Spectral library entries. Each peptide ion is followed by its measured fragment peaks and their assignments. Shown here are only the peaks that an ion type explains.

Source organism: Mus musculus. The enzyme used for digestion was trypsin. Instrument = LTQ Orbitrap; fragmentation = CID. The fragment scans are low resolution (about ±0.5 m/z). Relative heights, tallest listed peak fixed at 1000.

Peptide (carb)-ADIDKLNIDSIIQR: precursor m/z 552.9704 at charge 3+
(303.13,136) (y2)
(366.25,80) (y6++)
(413.84,51) (y7-H2O++)
(416.19,1000) (y3)
(417.31,142) (y3 M+1)
(529.40,63) (y4)
(616.32,125) (y5)
(658.02,226) (y11++)
(699.33,49) (b6)
(705.88,92) (y12-NH3++ or y12-H2O++)
(713.36,51) (y6-H2O)
(714.59,131) (y12++)
(731.37,201) (y6)
(732.35,62) (y6 M+1)
(772.39,89) (y13++)
Estimated confidence: very likely, 85%